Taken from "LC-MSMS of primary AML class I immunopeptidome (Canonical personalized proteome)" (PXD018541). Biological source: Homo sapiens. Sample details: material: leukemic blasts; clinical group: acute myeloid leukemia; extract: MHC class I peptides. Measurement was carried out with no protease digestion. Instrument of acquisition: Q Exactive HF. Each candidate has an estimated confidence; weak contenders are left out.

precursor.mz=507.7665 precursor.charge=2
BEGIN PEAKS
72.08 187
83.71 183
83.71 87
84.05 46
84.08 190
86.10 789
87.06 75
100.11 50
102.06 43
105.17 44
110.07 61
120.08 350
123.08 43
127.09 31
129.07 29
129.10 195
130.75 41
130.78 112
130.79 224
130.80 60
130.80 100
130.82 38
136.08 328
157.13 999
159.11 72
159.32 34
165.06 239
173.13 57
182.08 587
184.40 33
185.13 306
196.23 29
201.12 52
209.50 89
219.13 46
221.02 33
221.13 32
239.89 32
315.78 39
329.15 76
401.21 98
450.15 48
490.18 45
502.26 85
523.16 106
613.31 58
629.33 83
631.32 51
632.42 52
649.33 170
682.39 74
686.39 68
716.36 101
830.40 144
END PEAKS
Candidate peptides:
#1 ALNSKATFY (0.99)
Modifications: none
Chemical formula: C47H71N11O14
Calculated monoisotopic mass: 1013.5182 Da
Precursor error: +0.2 ppm
Intensity explained: 58%
Bond coverage: 5 of 8
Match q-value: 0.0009
From protein: Ras GTPase-activating-like protein IQGAP1 (IQGAP1, P46940)
Protein's organism: Homo sapiens
Stretches of unproven order: A1-L2, K5-T7
What each peak is: 157.13 [a2], 86.10 [imm L/I], 182.08 [y1], 120.08 [imm F], 136.08 [imm Y], 185.13 [b2], 84.08 [imm K-17], 830.40 [y7], 716.36 [y6], 401.21 [internal-NSKA], 629.33 [y5], 329.15 [y2], 87.06 [imm N], 686.39 [b7]